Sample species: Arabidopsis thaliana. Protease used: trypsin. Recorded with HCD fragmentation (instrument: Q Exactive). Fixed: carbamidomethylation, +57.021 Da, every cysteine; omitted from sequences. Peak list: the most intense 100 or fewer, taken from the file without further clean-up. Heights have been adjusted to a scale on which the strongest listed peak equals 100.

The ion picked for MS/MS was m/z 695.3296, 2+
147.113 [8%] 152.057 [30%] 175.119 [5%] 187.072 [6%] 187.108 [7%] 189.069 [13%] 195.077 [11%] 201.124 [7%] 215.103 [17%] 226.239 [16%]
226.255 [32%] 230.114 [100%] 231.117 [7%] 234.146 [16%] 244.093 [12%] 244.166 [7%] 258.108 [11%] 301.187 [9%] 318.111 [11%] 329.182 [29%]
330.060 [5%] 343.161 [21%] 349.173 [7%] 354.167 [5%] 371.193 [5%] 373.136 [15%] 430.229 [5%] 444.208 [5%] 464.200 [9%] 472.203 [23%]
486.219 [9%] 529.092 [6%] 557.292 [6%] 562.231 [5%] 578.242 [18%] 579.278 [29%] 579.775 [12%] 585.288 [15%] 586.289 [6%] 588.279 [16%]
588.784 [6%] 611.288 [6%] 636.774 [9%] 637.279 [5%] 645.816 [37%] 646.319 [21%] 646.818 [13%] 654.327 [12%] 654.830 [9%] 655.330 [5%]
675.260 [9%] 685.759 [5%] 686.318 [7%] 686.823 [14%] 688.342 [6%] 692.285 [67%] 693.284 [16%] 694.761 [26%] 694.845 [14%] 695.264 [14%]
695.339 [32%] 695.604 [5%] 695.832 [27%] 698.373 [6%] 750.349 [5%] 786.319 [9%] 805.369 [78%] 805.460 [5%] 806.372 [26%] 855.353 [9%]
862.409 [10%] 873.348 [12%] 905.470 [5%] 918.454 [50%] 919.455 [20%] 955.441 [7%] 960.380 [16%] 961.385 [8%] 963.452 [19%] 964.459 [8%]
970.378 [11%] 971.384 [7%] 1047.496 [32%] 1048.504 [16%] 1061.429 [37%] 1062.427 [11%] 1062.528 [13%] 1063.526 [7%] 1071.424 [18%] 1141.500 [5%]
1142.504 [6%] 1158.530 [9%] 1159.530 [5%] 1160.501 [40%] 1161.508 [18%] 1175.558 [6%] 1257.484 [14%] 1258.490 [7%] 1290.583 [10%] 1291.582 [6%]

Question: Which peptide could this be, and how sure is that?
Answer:
1. VDQELLNNDDSK	0.99

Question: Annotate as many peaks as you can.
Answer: {"805.37": "y7", "692.29": "y6", "918.45": "y8", "1047.50": "y9", "579.28": "y10-H2O++", "806.37": "y7 isotope", "472.20": "b4", "343.16": "b3", "919.46": "y8 isotope", "578.24": "y5", "215.10": "b2", "234.15": "y2", "1048.50": "y9 isotope", "588.28": "y10++", "693.28": "y6 isotope", "373.14": "int DQE", "585.29": "b5", "579.78": "y10-H2O++ isotope", "1290.58": "y11", "1158.53": "y10-NH3", "675.26": "y6-NH3", "486.22": "int DQEL", "464.20": "y4", "147.11": "y1", "349.17": "y3", "686.32": "parent-H2O++", "187.11": "a2", "1291.58": "y11 isotope", "557.29": "a5", "698.37": "b6", "588.78": "y10++ isotope", "1175.56": "y10", "586.29": "b5 isotope", "371.19": "int QEL", "444.21": "a4", "1159.53": "y10-NH3 isotope"}

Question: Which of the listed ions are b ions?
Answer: b2, b3, b4, b5 and b6.

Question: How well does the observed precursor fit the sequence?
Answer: Error in ppm: +1.9 (calculated m/z 695.3283).